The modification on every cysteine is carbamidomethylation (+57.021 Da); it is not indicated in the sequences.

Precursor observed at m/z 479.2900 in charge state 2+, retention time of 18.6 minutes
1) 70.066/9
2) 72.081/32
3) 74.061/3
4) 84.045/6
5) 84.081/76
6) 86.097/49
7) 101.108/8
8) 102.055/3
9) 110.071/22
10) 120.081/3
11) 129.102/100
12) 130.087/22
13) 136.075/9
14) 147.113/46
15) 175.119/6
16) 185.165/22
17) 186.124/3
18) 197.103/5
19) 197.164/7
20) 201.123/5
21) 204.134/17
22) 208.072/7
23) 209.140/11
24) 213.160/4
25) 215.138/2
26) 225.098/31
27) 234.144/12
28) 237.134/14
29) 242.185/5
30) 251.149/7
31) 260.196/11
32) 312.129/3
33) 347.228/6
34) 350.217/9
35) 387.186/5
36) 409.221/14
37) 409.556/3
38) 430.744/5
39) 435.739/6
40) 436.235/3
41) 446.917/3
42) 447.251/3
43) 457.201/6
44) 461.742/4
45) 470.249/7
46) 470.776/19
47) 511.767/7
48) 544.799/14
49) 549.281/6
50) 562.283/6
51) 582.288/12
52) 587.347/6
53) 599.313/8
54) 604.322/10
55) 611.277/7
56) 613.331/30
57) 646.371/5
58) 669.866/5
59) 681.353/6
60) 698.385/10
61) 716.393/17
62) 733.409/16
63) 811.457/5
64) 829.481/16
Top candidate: KLENNVLK - secure, 99%
PTMs: none
Calculated mass: 956.5655 Da
Error: -0.0 ppm
Share of listed intensity explained: 55%
Cleavages seen: 6 of 7
Protein match: La protein homolog (100121050, A0A7M7IYU5)
Position in protein: 342-349
Species: Nasonia vitripennis
Residues whose order the peaks leave open: none
What each peak is: y1-H2O = 129.102, K-NH3 immonium = 84.081, L/I immonium = 86.097, y1 = 147.113, V immonium = 72.081, y1-NH3 = 130.087, prec-NH3++ = 470.776, y6 = 716.393, y7 = 829.481, b5-NH3 = 582.288, y2 = 260.196, b6 = 698.385, b5 = 599.313, a1 = 101.108, y5 = 587.347, b6-NH3 = 681.353, E-H2O immonium = 84.045, int. ENNV = 457.201, b7 = 811.457, b2 = 242.185, E immonium = 102.055
Another precursor seems to contribute: SHSALDISK, charge 2, m/z 479.25; its peaks: b2 = 225.098, y2 = 234.144, b3 = 312.129, y3 = 347.228, b6 = 611.277, y6 = 646.371, y7 = 733.409

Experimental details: Species sampled: Nasonia vitripennis. Peptides were produced with trypsin as the protease. For these measurements the instrument was Q Exactive HF.